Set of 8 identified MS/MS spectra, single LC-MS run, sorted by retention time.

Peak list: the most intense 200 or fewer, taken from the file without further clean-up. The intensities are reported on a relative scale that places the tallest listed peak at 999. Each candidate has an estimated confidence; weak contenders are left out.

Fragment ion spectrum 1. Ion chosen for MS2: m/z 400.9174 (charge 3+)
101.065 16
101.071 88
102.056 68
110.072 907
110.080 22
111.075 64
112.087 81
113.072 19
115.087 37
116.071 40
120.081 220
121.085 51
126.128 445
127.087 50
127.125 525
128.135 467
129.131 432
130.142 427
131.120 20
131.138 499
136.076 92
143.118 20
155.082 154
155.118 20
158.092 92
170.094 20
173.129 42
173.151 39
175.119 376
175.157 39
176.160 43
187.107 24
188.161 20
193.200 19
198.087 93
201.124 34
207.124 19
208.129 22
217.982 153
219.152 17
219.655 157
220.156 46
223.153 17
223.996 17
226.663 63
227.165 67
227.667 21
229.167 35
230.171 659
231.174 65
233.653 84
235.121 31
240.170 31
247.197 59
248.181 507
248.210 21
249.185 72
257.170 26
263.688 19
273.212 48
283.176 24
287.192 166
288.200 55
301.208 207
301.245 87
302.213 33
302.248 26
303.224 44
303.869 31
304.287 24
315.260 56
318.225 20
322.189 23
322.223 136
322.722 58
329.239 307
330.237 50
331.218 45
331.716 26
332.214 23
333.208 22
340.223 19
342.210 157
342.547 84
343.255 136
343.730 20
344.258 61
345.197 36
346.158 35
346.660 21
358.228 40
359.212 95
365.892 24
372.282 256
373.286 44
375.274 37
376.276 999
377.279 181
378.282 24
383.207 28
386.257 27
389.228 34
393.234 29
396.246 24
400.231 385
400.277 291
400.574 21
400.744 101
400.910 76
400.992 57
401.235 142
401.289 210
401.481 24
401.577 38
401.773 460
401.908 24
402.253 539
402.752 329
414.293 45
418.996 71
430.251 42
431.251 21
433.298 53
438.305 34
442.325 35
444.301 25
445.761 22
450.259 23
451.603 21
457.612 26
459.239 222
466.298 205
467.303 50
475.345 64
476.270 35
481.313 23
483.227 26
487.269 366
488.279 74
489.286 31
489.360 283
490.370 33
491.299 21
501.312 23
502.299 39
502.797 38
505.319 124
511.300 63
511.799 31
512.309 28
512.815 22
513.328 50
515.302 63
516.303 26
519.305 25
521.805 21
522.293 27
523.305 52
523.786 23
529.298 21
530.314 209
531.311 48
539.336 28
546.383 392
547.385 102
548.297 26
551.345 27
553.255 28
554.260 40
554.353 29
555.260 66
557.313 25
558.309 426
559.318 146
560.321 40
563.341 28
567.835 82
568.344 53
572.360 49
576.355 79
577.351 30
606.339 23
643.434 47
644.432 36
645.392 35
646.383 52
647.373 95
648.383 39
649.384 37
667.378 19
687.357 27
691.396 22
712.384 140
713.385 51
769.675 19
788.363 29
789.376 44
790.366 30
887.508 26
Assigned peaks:
376.276,y1
489.360,y2
546.383,y3
643.434,y4
322.223,y4^2+
359.212,b1
430.251,b2
487.269,b3
558.309,b4
712.384,b6
331.218,a1
530.314,a4
102.056,E immonium
230.171,cleaved tag
126.128,tag reporter
127.125,tag reporter
128.135,tag reporter
129.131,tag reporter
130.142,tag reporter
131.138,tag reporter
231.174,cleaved tag iso1
322.722,y4^2+ iso1
377.279,y1 iso1
378.282,y1 iso2
431.251,b2 iso1
547.385,y3 iso1
559.318,b4 iso1
560.321,b4 iso2
644.432,y4 iso1
713.385,b6 iso1
Peptide call: [+229.1629]-EAGAPGIK[+229.1629] - firm, 99%

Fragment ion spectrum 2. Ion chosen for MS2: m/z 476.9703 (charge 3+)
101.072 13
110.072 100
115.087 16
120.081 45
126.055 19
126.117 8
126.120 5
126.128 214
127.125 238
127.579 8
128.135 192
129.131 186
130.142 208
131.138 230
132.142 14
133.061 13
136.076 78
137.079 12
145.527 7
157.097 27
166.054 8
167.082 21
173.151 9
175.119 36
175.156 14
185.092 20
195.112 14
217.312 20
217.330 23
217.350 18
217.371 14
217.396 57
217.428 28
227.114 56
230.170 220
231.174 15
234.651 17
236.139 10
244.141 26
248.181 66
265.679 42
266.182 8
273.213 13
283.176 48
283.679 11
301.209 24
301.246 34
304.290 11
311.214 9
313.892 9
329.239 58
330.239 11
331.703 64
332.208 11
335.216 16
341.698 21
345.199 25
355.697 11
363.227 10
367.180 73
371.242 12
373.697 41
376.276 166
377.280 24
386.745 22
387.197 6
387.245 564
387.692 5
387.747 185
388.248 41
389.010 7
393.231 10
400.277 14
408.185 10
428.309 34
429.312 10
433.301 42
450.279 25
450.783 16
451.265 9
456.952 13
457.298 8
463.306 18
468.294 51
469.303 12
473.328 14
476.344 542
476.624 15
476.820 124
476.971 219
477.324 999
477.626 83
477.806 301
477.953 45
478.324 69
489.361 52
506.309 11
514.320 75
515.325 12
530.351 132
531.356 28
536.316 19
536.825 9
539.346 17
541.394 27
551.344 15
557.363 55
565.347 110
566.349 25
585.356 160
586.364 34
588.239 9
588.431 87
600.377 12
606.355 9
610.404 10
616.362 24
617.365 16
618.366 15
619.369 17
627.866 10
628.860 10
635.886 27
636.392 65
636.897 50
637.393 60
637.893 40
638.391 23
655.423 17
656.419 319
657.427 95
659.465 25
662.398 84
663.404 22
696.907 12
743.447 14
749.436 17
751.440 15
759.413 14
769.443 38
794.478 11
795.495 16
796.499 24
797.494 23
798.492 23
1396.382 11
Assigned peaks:
376.276,y1
433.301,y2
530.351,y3
265.679,y3^2+
387.245,y5^2+
329.239,b1
428.309,b2
541.394,b3
656.419,b4
743.447,b5
450.279,b6^2+
335.216,y4-17^2+
301.246,a1
476.971,precursor^3+
230.170,cleaved tag
126.117,tag reporter
126.120,tag reporter
126.128,tag reporter
127.125,tag reporter
128.135,tag reporter
129.131,tag reporter
130.142,tag reporter
131.138,tag reporter
132.142,tag reporter iso1
231.174,cleaved tag iso1
266.182,y3^2+ iso1
330.239,b1 iso1
377.280,y1 iso1
387.747,y5^2+ iso1
388.248,y5^2+ iso2
429.312,b2 iso1
450.783,b6^2+ iso1
531.356,y3 iso1
657.427,b4 iso1
Peptide call: [+229.1629]-VVLDSRPGK[+229.1629] - firm, 99%

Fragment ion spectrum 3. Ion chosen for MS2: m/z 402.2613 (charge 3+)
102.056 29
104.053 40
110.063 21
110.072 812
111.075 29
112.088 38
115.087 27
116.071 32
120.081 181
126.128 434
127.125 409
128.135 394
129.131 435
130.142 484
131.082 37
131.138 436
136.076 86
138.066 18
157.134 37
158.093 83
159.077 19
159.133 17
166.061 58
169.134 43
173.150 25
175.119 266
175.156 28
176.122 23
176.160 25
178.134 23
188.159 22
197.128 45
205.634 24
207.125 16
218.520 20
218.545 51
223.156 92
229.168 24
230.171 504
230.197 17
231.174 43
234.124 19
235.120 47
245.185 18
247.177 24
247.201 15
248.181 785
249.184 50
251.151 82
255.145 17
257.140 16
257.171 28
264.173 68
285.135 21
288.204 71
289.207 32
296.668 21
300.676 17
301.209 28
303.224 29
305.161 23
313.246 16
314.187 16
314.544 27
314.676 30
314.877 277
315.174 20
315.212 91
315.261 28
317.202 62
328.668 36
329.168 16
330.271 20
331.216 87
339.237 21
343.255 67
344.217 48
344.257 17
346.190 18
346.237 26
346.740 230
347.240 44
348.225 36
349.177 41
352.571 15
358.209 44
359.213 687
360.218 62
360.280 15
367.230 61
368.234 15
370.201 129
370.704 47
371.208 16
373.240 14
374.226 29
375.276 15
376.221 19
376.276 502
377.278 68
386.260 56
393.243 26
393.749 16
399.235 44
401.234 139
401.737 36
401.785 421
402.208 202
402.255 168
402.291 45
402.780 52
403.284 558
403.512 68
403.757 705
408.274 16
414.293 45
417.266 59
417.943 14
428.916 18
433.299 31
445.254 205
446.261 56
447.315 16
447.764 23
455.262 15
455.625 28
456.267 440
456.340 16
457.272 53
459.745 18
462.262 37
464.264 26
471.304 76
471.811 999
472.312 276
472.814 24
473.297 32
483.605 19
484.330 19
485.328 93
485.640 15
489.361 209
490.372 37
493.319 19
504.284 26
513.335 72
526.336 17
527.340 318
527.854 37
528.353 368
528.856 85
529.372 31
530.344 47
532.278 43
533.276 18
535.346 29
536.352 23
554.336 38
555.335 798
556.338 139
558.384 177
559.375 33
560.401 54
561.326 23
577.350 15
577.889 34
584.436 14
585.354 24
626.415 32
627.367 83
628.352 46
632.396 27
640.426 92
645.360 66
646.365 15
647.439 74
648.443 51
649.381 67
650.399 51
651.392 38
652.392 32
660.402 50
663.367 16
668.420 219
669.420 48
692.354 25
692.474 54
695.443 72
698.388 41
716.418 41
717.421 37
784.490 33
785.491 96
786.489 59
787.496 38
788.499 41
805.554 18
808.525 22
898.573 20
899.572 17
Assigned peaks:
376.276,y1
489.361,y2
245.185,y2^2+
560.401,y3
647.439,y4
317.202,b1
374.226,b2
445.254,b3
716.418,b6
627.367,b5-18
346.237,a2
417.266,a3
230.171,cleaved tag
126.128,tag reporter
127.125,tag reporter
128.135,tag reporter
129.131,tag reporter
130.142,tag reporter
131.138,tag reporter
231.174,cleaved tag iso1
377.278,y1 iso1
446.261,b3 iso1
648.443,y4 iso1
717.421,b6 iso1
Peptide call: [+229.1629]-SGAISAIK[+229.1629] - good, 90%

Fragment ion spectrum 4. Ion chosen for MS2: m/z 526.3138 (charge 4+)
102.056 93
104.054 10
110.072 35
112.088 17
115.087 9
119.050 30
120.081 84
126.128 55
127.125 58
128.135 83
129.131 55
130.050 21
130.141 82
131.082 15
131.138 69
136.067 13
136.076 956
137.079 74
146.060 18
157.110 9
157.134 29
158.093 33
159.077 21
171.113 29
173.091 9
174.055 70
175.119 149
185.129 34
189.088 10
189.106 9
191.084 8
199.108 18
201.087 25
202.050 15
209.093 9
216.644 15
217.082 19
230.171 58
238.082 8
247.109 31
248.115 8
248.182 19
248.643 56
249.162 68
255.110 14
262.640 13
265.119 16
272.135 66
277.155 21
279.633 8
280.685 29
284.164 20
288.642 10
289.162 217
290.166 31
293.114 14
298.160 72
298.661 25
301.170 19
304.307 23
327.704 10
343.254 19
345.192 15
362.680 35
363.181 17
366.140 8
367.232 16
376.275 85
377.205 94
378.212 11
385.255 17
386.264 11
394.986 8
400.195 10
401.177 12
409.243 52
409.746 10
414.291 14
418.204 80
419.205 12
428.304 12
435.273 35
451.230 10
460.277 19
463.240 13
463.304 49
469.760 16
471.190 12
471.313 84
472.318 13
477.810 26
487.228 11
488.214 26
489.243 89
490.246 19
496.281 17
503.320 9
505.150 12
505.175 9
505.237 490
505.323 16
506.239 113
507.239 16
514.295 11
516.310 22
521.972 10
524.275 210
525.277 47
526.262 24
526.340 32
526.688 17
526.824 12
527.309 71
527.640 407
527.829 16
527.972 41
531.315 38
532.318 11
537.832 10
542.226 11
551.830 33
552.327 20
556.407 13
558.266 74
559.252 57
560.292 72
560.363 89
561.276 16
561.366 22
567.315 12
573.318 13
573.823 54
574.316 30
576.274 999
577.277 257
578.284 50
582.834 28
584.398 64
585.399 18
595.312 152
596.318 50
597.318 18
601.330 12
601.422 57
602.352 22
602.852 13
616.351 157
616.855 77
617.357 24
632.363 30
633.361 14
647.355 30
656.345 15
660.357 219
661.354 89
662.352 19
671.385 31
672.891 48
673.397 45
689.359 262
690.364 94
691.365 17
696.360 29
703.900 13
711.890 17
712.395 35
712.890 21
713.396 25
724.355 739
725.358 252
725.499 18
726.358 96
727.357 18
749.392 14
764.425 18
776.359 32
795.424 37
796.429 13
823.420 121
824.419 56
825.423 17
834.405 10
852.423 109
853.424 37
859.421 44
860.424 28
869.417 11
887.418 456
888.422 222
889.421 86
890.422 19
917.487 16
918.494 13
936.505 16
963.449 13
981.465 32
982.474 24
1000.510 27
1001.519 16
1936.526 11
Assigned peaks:
376.275,y1
463.304,y2
560.363,y3
280.685,y3^2+
345.192,b1
409.243,b3^2+
516.310,b5^2+
551.830,b6^2+
616.351,b7^2+
672.891,b8^2+
102.056,E immonium
230.171,cleaved tag
126.128,tag reporter
127.125,tag reporter
128.135,tag reporter
129.131,tag reporter
130.141,tag reporter
131.138,tag reporter
409.746,b3^2+ iso1
552.327,b6^2+ iso1
561.366,y3 iso1
616.855,b7^2+ iso1
617.357,b7^2+ iso2
673.397,b8^2+ iso1
Peptide call: [+229.1629]-DK[+229.1629]DITAELPTPSK[+229.1629] - good, 90%
Probable second peptide in the scan: [+229.1629]-M[+15.9949]FAEYLASENR, charge 3, m/z 525.93; its peaks: y1 175.119, y2 289.162, y3 418.204, y4 505.237, b2 524.275, y5 576.274, b3 595.312, y6 689.359, b4 724.355, y7 852.423, b5 887.418, y8 981.465

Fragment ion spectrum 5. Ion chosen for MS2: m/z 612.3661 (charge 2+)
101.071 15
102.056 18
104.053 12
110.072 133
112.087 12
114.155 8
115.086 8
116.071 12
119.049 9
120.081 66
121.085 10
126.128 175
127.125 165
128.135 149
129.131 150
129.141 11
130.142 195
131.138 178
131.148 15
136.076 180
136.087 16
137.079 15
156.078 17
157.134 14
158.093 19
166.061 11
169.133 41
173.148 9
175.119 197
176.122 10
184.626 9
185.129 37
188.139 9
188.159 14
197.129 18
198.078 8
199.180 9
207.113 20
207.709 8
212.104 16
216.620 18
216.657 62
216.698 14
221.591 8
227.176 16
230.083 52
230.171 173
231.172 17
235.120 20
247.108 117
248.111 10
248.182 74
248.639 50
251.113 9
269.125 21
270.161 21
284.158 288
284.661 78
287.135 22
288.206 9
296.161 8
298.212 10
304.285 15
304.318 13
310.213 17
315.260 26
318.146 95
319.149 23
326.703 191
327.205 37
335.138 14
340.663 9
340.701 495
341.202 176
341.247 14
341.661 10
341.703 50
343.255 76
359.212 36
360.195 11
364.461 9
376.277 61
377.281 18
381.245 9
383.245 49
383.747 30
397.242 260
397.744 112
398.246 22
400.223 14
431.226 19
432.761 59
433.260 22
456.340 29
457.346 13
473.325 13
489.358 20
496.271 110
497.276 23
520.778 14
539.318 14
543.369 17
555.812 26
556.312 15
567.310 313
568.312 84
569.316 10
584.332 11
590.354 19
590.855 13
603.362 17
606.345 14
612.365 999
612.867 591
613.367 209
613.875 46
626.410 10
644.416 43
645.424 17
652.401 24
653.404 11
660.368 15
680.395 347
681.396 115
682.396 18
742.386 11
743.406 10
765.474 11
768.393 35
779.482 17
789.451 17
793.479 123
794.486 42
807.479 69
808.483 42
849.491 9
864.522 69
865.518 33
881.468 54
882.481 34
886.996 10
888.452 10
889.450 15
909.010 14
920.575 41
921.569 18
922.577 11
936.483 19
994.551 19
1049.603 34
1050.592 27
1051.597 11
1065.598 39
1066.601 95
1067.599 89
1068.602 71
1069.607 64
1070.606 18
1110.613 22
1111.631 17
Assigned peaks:
175.119,y1
768.393,y6
881.468,y7
343.255,b1
456.340,b2
543.369,b3
644.416,b4
807.479,b5
920.575,b6
1049.603,b7
158.093,y1-17
287.135,y2-17
400.223,y3-17
626.410,b4-18
315.260,a1
779.482,a5
603.362,precursor-18^2+
612.365,precursor^2+
102.056,E immonium
112.087,R-17 immonium
136.076,Y immonium
230.171,cleaved tag
126.128,tag reporter
127.125,tag reporter
128.135,tag reporter
129.131,tag reporter
129.141,tag reporter
130.142,tag reporter
131.138,tag reporter
131.148,tag reporter
137.079,Y immonium iso1
176.122,y1 iso1
231.172,cleaved tag iso1
457.346,b2 iso1
612.867,precursor^2+ iso1
613.367,precursor^2+ iso2
645.424,b4 iso1
808.483,b5 iso1
Peptide call: [+229.1629]-LLSTYLER - firm, 99%

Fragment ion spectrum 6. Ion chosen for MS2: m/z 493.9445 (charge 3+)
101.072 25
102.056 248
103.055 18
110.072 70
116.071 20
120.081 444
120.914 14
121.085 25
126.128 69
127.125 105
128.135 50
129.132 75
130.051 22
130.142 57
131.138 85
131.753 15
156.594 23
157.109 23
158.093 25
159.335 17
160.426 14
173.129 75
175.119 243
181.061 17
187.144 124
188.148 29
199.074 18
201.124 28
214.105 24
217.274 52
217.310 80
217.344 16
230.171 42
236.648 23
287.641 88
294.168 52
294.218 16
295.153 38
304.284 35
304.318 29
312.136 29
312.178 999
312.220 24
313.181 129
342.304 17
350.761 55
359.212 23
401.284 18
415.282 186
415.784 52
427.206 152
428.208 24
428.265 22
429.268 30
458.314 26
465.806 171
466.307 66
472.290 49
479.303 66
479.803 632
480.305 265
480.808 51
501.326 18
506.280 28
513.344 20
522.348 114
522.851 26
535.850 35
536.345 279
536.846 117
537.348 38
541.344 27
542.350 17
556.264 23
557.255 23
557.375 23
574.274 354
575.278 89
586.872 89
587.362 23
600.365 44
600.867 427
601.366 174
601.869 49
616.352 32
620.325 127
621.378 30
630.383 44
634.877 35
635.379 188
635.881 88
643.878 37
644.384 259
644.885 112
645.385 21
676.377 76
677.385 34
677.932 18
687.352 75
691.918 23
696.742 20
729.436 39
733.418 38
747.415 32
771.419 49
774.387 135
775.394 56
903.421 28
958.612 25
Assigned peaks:
175.119,y1
472.290,y4
236.648,y4^2+
676.377,y6
747.415,y7
359.212,b1
506.280,b2
620.325,b3
157.109,y1-18
158.093,y1-17
102.056,E immonium
120.081,F immonium
230.171,cleaved tag
126.128,tag reporter
127.125,tag reporter
128.135,tag reporter
129.132,tag reporter
130.142,tag reporter
131.138,tag reporter
121.085,F immonium iso1
677.385,y6 iso1
Peptide call: [+229.1629]-EFNIAGFPTVR - firm, 99%

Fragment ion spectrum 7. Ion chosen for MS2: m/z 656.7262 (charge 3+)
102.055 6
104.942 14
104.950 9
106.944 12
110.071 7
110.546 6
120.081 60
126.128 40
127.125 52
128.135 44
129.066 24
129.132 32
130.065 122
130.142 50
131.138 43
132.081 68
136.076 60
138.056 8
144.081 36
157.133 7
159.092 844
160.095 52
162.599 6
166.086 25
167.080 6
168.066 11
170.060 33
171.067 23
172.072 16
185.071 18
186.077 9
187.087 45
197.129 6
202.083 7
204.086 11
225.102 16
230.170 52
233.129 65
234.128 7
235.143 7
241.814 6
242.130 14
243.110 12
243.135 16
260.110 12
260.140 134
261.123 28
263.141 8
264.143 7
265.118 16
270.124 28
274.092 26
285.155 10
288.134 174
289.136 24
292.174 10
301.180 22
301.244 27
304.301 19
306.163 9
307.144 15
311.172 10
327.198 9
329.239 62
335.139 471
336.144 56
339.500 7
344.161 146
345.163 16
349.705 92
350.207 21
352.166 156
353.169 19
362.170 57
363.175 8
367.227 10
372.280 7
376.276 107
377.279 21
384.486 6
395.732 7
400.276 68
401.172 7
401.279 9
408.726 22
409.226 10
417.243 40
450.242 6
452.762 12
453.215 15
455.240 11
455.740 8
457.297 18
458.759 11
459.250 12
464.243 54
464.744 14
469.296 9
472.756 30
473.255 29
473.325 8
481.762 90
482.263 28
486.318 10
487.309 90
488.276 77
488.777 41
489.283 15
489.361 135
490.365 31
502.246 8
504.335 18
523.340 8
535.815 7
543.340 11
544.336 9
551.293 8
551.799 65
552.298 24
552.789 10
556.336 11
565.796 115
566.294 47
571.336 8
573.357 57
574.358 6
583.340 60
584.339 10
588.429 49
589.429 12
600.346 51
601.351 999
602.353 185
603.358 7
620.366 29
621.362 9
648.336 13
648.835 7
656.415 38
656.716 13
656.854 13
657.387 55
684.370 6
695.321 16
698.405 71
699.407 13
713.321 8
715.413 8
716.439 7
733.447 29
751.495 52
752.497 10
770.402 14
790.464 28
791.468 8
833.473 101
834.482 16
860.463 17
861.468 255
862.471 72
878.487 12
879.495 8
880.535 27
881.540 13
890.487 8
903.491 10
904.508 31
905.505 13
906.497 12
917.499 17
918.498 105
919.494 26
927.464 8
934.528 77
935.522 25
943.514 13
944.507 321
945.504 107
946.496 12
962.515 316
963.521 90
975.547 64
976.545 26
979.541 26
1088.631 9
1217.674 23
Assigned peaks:
376.276,y1
489.361,y2
588.429,y3
751.495,y4
880.535,y5
457.297,b2
620.366,b3
733.447,b4
790.464,b5
904.508,b6
975.547,b7
1088.631,b8
1217.674,b9
102.055,E immonium
136.076,Y immonium
230.170,cleaved tag
126.128,tag reporter
127.125,tag reporter
128.135,tag reporter
129.132,tag reporter
130.142,tag reporter
131.138,tag reporter
377.279,y1 iso1
490.365,y2 iso1
589.429,y3 iso1
752.497,y4 iso1
791.468,b5 iso1
881.540,y5 iso1
905.505,b6 iso1
976.545,b7 iso1
Peptide call: [+229.1629]-QVYIGNALEYVLK[+229.1629] - good, 85% / something unlisted - speculative, 15%

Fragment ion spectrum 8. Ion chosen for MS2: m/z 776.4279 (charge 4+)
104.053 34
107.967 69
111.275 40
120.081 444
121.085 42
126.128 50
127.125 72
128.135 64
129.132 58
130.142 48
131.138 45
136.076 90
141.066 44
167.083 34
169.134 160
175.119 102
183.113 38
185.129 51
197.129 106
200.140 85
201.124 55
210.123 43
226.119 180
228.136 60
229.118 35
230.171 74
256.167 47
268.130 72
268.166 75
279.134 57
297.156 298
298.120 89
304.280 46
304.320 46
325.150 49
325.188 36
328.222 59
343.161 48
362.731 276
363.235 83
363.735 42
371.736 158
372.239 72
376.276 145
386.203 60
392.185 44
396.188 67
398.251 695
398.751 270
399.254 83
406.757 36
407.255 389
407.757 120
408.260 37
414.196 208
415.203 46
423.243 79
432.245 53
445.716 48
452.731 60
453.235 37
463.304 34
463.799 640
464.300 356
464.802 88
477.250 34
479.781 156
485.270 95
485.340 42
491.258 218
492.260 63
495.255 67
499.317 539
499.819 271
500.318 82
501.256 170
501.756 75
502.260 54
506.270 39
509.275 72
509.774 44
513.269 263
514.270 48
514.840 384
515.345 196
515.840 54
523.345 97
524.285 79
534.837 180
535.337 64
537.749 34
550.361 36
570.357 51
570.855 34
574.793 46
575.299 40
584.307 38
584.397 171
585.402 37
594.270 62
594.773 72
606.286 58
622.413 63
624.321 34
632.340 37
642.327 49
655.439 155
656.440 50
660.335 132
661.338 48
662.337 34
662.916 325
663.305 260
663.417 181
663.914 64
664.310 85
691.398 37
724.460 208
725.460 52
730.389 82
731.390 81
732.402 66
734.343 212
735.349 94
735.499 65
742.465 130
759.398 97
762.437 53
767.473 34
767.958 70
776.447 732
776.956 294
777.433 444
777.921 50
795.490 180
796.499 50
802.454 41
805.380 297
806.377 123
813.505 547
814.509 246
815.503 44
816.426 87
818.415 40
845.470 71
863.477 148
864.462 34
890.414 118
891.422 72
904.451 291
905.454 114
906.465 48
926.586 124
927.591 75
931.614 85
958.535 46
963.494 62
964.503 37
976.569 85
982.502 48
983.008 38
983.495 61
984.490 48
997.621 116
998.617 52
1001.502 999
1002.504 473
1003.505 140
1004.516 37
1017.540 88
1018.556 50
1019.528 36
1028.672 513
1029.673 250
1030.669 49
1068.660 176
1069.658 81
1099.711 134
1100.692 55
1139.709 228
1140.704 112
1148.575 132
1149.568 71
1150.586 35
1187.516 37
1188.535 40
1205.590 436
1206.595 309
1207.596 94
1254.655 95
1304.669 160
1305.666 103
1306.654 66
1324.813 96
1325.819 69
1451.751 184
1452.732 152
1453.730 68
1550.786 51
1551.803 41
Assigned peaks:
175.119,y1
491.258,y5
606.286,y6
663.305,y7
734.343,y8
805.380,y9
904.451,y10
452.731,y10^2+
1001.502,y11
501.256,y11^2+
1148.575,y12
574.793,y12^2+
1205.590,y13
1304.669,y14
1451.751,y15
1550.786,y16
982.502,y21^2+
584.397,b4
655.439,b5
742.465,b6
813.505,b7
926.586,b8
997.621,b9
1068.660,b10
1139.709,b11
983.495,y11-18
724.460,b6-18
795.490,b7-18
228.136,int(GAV)
256.167,int(ALA)
268.166,int(PVA)
343.161,int(PSTG)
414.196,int(PSTGA)
513.269,int(PSTGAV)
120.081,F immonium
230.171,cleaved tag
126.128,tag reporter
127.125,tag reporter
128.135,tag reporter
129.132,tag reporter
130.142,tag reporter
131.138,tag reporter
121.085,F immonium iso1
415.203,int(PSTGA) iso1
453.235,y10^2+ iso1
492.260,y5 iso1
501.756,y11^2+ iso1
502.260,y11^2+ iso2
514.270,int(PSTGAV) iso1
575.299,y12^2+ iso1
585.402,b4 iso1
656.440,b5 iso1
664.310,y7 iso1
725.460,b6-18 iso1
735.349,y8 iso1
796.499,b7-18 iso1
806.377,y9 iso1
814.509,b7 iso1
905.454,y10 iso1
906.465,y10 iso2
927.591,b8 iso1
983.008,y21^2+ iso1
984.490,y11-18 iso1
998.617,b9 iso1
1002.504,y11 iso1
1003.505,y11 iso2
1004.516,y11 iso3
1069.658,b10 iso1
1140.704,b11 iso1
1149.568,y12 iso1
1206.595,y13 iso1
1207.596,y13 iso2
1305.666,y14 iso1
Peptide call: [+229.1629]-ALAVASALAAAPSTGAVFVGFPVAAGDSASAR - firm, 99%

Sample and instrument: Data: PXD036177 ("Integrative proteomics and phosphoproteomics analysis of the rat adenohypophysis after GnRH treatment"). Material from Rattus norvegicus was analysed. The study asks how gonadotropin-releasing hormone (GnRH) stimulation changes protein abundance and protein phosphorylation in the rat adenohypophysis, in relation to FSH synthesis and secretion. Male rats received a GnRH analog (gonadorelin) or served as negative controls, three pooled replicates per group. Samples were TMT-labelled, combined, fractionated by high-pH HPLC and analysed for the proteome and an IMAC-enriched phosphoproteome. Experimental condition: material: adenohypophysis; multiplexed conditions: negative control and GnRH (gonadorelin) treated. Digested with trypsin. For these measurements the instrument was Q Exactive HF and fragmentation was done by HCD.